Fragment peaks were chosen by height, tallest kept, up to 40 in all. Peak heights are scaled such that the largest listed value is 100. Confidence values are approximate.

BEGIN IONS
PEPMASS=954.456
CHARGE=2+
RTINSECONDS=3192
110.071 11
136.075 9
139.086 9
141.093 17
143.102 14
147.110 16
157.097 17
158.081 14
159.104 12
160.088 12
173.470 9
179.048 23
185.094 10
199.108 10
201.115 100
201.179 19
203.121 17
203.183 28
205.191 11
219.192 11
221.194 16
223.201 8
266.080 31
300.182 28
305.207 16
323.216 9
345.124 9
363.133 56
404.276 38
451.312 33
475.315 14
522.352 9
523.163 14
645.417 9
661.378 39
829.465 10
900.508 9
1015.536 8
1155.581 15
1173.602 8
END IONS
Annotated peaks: 179.048 [y(1) +C[Carbamidomethyl]] | 266.080 [y(2) +S] | 363.133 [y(3) +P] | 523.163 [y(4) +C[Carbamidomethyl]] | 404.276 [b(1) +[iTRAQ8plex]-V] | 475.315 [b(2) +A] | 661.378 [b(4) +GE] | 829.465 [b(6) +PA] | 900.508 [b(7) +A] | 1015.536 [b(8) +D] | 1173.602 [b(10) +GT] | 345.124 [y(3)-H2O] | 1155.581 [b(10)-H2O]
Best match: [iTRAQ8plex]-VAGEPAADGTVLC[Carbamidomethyl]PSC[Carbamidomethyl] 99%
PTMs: an iTRAQ 8-plex tag on the N-terminus, carbamidomethylation on C13 and carbamidomethylation on C16
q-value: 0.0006
Termini: one end was not made by the enzyme
Stretches of unproven order: G3-E4, P5-A6, G9-T10, V11-L12

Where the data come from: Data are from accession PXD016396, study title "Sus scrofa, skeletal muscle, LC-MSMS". Sample species: Sus scrofa domesticus. Muscle lysed in SDS/urea buffer with PMSF, reduced with TCEP, alkylated with iodoacetamide, trypsin digested, iTRAQ 8-plex labelled, pooled and fractionated; nano-LC-MS/MS on an Orbitrap instrument. Conditions of this sample: run type: fraction series; strain: Duroc x Landrace x Large White crossbred; material: longissimus dorsi skeletal muscle; multiplexed diets: control (1.31% lysine), lysine deficiency (0.83% lysine), lysine rescue, pooled reference; fraction: 8. Protein digestion was performed with trypsin. Spectra from Orbitrap Fusion, fragmentation method HCD.